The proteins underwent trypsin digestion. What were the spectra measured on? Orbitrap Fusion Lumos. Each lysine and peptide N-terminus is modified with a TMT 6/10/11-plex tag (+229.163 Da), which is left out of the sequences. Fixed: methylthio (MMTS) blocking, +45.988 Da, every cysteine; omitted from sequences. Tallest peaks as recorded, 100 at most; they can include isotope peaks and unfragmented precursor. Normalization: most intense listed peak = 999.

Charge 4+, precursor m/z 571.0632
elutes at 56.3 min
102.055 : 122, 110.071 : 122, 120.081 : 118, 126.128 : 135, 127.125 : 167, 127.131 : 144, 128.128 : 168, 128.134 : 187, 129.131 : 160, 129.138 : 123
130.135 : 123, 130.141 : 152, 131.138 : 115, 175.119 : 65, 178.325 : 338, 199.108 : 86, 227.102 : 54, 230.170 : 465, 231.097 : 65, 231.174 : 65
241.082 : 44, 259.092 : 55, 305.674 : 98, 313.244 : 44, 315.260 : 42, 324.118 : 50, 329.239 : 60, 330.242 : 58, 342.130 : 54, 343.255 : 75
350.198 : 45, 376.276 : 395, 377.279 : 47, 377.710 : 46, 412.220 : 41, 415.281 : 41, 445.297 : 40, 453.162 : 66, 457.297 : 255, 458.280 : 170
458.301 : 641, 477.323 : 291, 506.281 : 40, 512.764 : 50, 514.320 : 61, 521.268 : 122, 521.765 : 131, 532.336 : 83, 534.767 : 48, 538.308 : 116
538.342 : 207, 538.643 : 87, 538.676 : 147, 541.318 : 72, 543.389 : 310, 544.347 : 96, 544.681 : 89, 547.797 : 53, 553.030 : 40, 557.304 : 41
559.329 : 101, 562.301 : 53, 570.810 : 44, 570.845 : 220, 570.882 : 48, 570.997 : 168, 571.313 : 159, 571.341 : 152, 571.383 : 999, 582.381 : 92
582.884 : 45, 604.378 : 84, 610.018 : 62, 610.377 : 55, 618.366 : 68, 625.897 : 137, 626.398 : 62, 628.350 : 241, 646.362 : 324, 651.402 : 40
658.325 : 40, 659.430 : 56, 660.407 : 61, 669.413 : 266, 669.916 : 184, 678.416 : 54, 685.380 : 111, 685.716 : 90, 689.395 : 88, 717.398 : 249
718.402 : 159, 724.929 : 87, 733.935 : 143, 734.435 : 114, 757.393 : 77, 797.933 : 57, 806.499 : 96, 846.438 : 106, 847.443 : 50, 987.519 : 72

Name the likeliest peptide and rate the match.
IDTSAESSKFS[Phospho]LTK
Posterior probability: 99%

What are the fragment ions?
imm E	102.06
imm F	120.08
reporter ion	126.13
reporter ion	127.13
reporter ion	127.13
reporter ion	128.13
reporter ion	128.13
reporter ion	129.13
reporter ion	129.14
reporter ion	130.14
reporter ion	130.14
reporter ion	131.14
whole tag	230.17
whole tag iso1	231.17
a1	315.26
b1	343.26
y1	376.28
y1 iso1	377.28
b2	458.28
y2	477.32
b3-H2O	541.32
b3	559.33
y6-H3PO4^2+	582.38
y6-H3PO4^2+ iso1	582.88
a4	618.37
y7-H3PO4^2+	625.90
y7-H3PO4^2+ iso1	626.40
b4-H2O	628.35
b4	646.36
y4-H3PO4	659.43
y8-H3PO4^2+	669.41
y8-H3PO4^2+ iso1	669.92
b5	717.40
b5 iso1	718.40
y9-H3PO4^2+	733.94
y9-H3PO4^2+ iso1	734.44
y5-H3PO4	806.50
b6	846.44
b6 iso1	847.44

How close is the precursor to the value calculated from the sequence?
The calculated m/z is 571.0628, so the error is +0.6 ppm.

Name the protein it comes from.
Titin (Ttn, A2ASS6), residues 20041 to 20054.

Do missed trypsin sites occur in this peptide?
Yes: after K9 (1 in all).

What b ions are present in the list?
b1, b2, b3, b4, b5 and b6.